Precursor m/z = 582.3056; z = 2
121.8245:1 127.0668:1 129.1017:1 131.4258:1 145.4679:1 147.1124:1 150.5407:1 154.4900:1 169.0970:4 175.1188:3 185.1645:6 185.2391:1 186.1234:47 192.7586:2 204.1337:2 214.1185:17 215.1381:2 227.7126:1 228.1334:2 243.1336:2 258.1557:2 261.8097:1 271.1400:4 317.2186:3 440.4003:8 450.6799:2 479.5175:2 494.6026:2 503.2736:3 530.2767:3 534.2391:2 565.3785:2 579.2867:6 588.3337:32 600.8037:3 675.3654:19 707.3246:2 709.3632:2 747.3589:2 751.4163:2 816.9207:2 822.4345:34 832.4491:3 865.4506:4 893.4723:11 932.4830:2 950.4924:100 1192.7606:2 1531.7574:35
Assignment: NVGAFSPSSIGK
P(correct): 99%
Alternatives: none
Mods: none; Elemental formula: C51H82N14O17; Theoretical neutral mass: 1162.5982 Da; Bonds covered: 8 of 11; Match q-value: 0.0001; Precursor neutral mass: 1162.597 Da; Order not fixed by the main ion series: N1-V2, P7-S9
Peak assignments:
y1-H2O 129.10
y1 147.11
a2 186.12
y2 204.13
b2 214.12
VGA internal 228.13
b3 271.14
y3 317.22
y6 588.33
y7 675.37
y8 822.43
y9 893.47
y10-H2O 932.48
y10 950.49

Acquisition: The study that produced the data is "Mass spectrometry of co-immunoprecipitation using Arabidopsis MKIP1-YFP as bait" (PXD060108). The sample under study is from Arabidopsis thaliana. Conditions of this sample: strain: Col-0; extract: anti-YFP co-immunoprecipitate. The protease used was trypsin. For these measurements the instrument was Q Exactive. Multiply charged fragments may be listed at their singly charged m/z, since the data were charge-deconvoluted.